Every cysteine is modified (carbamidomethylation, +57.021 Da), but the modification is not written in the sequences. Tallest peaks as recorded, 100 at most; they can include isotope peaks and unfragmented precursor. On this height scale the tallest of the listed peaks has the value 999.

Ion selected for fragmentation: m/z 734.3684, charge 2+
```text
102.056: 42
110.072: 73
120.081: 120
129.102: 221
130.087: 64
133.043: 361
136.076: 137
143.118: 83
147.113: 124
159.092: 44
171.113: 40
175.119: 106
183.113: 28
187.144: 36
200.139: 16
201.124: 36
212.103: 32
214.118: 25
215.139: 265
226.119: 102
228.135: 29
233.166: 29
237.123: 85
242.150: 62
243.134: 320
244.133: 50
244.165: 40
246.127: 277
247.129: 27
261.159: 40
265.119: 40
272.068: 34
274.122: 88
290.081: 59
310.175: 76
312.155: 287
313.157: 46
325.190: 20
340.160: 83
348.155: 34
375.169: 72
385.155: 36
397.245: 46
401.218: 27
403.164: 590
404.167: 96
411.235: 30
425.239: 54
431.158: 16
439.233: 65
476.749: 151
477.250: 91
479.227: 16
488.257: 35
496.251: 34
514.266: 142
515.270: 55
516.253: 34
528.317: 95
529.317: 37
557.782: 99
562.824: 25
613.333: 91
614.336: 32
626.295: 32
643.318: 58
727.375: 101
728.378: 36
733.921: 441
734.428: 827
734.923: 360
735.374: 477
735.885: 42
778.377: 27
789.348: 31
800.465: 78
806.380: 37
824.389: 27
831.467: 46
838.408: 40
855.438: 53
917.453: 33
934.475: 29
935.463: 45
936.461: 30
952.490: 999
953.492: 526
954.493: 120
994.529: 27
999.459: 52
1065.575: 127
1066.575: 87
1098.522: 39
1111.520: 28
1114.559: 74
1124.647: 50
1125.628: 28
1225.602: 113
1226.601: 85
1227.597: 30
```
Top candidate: LECLPQNVGFYK [near certain]
Formula: C67H102N16O19S; Share of listed intensity explained: 58%; Taxon: Homo sapiens; Residues the ladder does not order: L1-E2, G9-F10
Peak assignments:
* 102.056 = imm(E)
* 120.081 = imm(F)
* 129.102 = y1-H2O
* 130.087 = y1-NH3
* 133.043 = imm(C(cam))
* 136.076 = imm(Y)
* 147.113 = y1
* 214.118 = internal NV
* 215.139 = a2
* 226.119 = internal PQ
* 243.134 = b2
* 246.127 = internal CL-CO
* 247.129 = internal CL-CO isotope
* 272.068 = internal EC-H2O
* 274.122 = internal CL
* 290.081 = internal EC
* 310.175 = y2
* 340.160 = internal PQN
* 375.169 = a3
* 385.155 = b3-H2O
* 403.164 = b3
* 404.167 = b3 isotope
* 439.233 = y3-H2O
* 476.749 = y8++
* 477.250 = y8++ isotope
* 496.251 = y4-H2O
* 514.266 = y4
* 515.270 = y4 isotope
* 516.253 = b4
* 613.333 = y5
* 614.336 = y5 isotope
* 643.318 = internal PQNVGF
* 727.375 = y6
* 728.378 = y6 isotope
* 838.408 = y7-NH3
* 855.438 = y7
* 935.463 = y8-NH3
* 936.461 = y8-NH3 isotope
* 952.490 = y8
* 953.492 = y8 isotope
* 954.493 = y8 2nd isotope
* 1065.575 = y9
* 1066.575 = y9 isotope
* 1225.602 = y10
* 1226.601 = y10 isotope
* 1227.597 = y10 2nd isotope

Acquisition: The sample was obtained from Homo sapiens. Sample conditions: run type: fraction series; strain: Hep3B; material: cells; health: hepatocellular carcinoma; method: Q Exactive, data-dependent LC-MS/MS; fraction: fraction 8. Fragmented using HCD.